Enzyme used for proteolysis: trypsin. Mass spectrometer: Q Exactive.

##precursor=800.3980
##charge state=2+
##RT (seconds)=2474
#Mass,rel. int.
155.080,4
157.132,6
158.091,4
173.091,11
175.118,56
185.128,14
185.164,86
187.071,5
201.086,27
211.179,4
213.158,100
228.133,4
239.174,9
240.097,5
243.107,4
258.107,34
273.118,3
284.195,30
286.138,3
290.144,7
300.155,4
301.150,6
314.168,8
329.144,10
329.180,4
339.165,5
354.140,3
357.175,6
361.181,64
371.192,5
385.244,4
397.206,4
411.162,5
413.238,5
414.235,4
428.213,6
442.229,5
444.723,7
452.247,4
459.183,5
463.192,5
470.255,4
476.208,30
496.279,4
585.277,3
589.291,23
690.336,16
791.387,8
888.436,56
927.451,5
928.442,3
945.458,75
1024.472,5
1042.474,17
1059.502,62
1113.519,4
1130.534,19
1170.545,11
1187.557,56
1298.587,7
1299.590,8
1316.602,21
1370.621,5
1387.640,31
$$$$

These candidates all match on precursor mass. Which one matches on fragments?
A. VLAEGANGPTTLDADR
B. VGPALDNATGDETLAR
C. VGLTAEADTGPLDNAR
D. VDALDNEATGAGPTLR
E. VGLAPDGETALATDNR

Candidate A. How many b and y ions match? 19 for A, 1 for B, 1 for C, 2 for D and 1 for E.

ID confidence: secure, 99%
Fragment assignments:
213.158 b2
185.164 a2
945.458 y9
361.181 y3
1059.502 y10
888.436 y8
175.118 y1
1187.557 y12
258.107 int(AEG)
1387.640 y14
284.195 b3
476.208 y4
201.086 int(AE)
589.291 y5
1316.602 y13
1130.534 y11
1042.474 y10-NH3
690.336 y6
185.128 int(LA)
173.091 int(AE-CO)
329.144 int(AEGA)
314.168 int(LAE)
791.387 y7
1299.590 y13-H2O+i
290.144 y2
444.723 y8²⁺
1298.587 y13-H2O
157.132 int(LA-CO)
357.175 int(GPTT)
413.238 b4
1370.621 y14-NH3
459.183 y4-NH3
927.451 y9-H2O
187.071 int(EG)
240.097 int(AEG-H2O)
371.192 int(LAEG)
158.091 y1-NH3
243.107 int(GAN)
300.155 int(PTT)
385.244 a4
1113.519 y11-NH3
452.247 b5-H2O
155.080 int(GP)
470.255 b5
273.118 y2-NH3
585.277 y12-H2O²⁺